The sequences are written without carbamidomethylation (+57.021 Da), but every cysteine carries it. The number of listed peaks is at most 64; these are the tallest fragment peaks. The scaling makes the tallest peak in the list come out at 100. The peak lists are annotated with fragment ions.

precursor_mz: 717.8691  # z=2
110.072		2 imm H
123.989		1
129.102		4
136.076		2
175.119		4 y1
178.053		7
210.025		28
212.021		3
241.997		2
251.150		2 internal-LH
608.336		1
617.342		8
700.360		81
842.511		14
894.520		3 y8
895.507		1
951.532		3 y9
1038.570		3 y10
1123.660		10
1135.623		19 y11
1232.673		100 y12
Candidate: SDPPSGPSSVLHVR
Chance of being right: 90%
Chemical formula: C61H99N19O21; Monoisotopic mass: 1433.7263 Da; Share of listed intensity explained: 46%; Protein: HnRNPL/PTB/hephaestus splicing factor subfamily protein (ACA1_290990, L8HLM4); Position in protein: 110-123; Precursor neutral mass: 1433.724 Da

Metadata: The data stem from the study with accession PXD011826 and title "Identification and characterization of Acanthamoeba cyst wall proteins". This one is from Acanthamoeba castellanii str. Neff. Recorded for this sample: strain: Neff; material: purified mature cyst walls. Proteins were cut into peptides with trypsin.